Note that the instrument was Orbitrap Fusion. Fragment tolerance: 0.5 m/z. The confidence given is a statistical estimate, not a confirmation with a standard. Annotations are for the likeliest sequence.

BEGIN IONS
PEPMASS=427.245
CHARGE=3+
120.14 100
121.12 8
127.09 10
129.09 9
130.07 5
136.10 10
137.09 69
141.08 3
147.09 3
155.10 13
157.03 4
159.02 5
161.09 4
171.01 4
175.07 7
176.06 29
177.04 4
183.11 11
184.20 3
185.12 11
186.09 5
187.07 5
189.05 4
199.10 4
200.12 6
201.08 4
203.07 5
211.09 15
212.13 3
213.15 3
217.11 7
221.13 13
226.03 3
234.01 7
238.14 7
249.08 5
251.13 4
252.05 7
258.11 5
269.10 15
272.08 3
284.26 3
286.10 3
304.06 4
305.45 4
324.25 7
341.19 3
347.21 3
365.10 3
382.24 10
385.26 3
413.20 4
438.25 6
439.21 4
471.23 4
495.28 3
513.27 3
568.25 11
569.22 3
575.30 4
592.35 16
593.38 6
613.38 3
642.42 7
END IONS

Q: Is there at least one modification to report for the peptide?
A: Yes, it bears a heavy SILAC label on K6 and a heavy SILAC label on K11.

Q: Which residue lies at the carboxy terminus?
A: K, that is, lysine.

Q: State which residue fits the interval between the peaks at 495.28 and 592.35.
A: Difference 97.07, in line with proline (P) (residue mass 97.05).

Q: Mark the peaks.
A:
m/z 120.14: Imm-F
m/z 137.09: y1-H2O
m/z 155.10: y1
m/z 221.13: a2
m/z 249.08: b2
m/z 269.10: y2
m/z 382.24: y3
m/z 495.28: y4
m/z 592.35: y5
m/z 593.38: y5 13C

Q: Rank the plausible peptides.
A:
1. FTSDTK[+8.0142]PIINK[+8.0142] - 99%

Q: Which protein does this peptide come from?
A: Nuclear pore complex protein Nup93 (NUP93, Q8N1F7), residues 601 to 611.

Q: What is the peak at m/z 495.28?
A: The ion y4 accounts for m/z 495.28: the last 4 residues (IINK), charge 1+.

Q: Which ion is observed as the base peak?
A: The annotation at m/z 120.14 is Imm-F, which stands for the immonium ion of phenylalanine.

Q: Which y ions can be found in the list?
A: y1, y2, y3, y4 and y5.